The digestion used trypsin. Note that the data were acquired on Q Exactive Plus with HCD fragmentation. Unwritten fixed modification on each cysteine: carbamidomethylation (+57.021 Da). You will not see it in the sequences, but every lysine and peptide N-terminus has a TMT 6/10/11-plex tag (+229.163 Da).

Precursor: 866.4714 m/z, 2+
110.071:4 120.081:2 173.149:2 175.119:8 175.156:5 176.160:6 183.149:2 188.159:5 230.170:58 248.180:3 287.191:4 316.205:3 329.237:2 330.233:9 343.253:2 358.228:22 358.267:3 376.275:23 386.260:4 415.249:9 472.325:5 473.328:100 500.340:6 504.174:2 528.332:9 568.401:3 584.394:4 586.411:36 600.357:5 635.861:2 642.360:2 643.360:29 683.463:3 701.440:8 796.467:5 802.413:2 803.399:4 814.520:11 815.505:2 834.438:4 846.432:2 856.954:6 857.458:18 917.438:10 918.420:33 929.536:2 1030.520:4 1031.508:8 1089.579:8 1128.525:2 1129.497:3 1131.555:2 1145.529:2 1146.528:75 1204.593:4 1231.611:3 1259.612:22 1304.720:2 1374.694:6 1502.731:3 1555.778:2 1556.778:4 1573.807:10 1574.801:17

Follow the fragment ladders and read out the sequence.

The precursor ion (m/z 866.4714, charge 2+) has a neutral mass of 1730.928 Da.

y-ion series, C-terminus onward, starting at 19.018 (water plus a proton):
y1 376.275: +357.257 = K(+229.16)
y2 473.328: +97.053 = P
y3 586.411: +113.083 = L/I
y4 701.440: +115.029 = D
y5 814.520: +113.080 = L/I
y6 929.536: +115.016 = D
y7 1089.579: +160.043 = C(+57.02)
y8 1204.593: +115.014 = D
y10 1374.694: +170.101 = a gap consistent with A + V, or G + L/I
From: last y ion; to: whole peptide (MH+); difference: 357.24 = Q with the terminal +229.16

b series read N-terminus first; origin at a proton (1.007):
b1 358.228: +357.221 = Q with the terminal +229.16
b2 415.249: +57.021 = G
b3 528.332: +113.083 = L/I
b4 643.360: +115.028 = D
b5 803.399: +160.039 = C(+57.02)
b6 918.420: +115.021 = D
b7 1031.508: +113.088 = L/I
b8 1146.528: +115.020 = D
b9 1259.612: +113.084 = L/I
Last b ion to whole peptide (MH+, less water): 454.31 = a gap consistent with K(+229.16) + P

The sequence assigned to this spectrum is QGLDCDIDIPK, and its computed mass is 1730.928 Da. The masses do not tell L from I, so that choice is not read from the ladders.

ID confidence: 0.99
Peaks accounted for:
376.275  y1 +K
473.328  y2 +P
586.411  y3 +I
701.440  y4 +D
814.520  y5 +I
929.536  y6 +D
1089.579  y7 +C
1204.593  y8 +D
1374.694  y10 +GL
358.228  b1 +Q
415.249  b2 +G
528.332  b3 +L
643.360  b4 +D
803.399  b5 +C
918.420  b6 +D
1031.508  b7 +I
1146.528  b8 +D
1259.612  b9 +I
358.267  y1-H2O
568.401  y3-H2O
1128.525  b8-H2O
1129.497  b8-NH3
330.233  a1
500.340  a3
1231.611  a9
857.458  parent-H2O 2+
504.174  int LDCD
230.170  cleaved tag